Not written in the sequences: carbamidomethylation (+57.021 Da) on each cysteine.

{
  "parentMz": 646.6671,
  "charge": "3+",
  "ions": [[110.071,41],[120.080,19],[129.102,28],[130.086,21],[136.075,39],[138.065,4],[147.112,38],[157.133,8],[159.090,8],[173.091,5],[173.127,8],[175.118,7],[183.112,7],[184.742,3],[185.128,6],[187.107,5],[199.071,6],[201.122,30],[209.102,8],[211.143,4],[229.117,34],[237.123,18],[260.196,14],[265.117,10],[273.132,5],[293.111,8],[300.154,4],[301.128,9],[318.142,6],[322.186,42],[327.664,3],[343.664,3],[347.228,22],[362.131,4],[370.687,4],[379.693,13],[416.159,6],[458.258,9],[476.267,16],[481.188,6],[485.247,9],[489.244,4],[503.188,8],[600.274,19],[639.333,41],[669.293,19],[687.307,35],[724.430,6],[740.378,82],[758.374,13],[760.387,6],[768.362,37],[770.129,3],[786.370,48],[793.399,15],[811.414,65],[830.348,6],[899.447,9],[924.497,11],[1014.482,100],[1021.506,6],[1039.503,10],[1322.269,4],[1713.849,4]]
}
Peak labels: 147.112 y1, 260.196 y2, 347.228 y3, 476.267 y4, 639.333 y5, 740.378 y6, 811.414 y7, 924.497 y8, 185.128 b2, 322.186 b3, 485.247 b4, 600.274 b5, 687.307 b6, 786.370 b7, 899.447 b8, 1014.482 b9, 129.102 y1-H2O, 130.086 y1-NH3, 458.258 y4-H2O, 793.399 y7-H2O, 1021.506 y9-H2O, 669.293 b6-H2O, 768.362 b7-H2O, 157.133 a2, 758.374 a7, 173.091 internal AT, 173.127 internal SL-CO, 183.112 internal SL-H2O, 187.107 internal SV, 201.122 internal SL, 209.102 internal AH, 229.117 internal LD, 237.123 internal TY-CO, 265.117 internal TY, 273.132 internal HY-CO, 293.111 internal YE, 300.154 internal DLA, 301.128 internal HY, 481.188 internal TYES, 503.188 internal HYDS, 110.071 Imm-H, 136.075 Imm-Y
Assignment: LAHYDSVLDLATYESLK
How sure: 99%
Formula: C88H136N20O29; Calculated mass: 1936.9782 Da; Precursor mass error: +0.7 ppm; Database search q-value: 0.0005; Precursor neutral mass: 1936.979 Da; Order not fixed by the main ion series: L1-A2

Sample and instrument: The protease here was trypsin. MS instrument: Q Exactive. Fragment m/z values are singly charged equivalents where a charge could be assigned, and as recorded otherwise.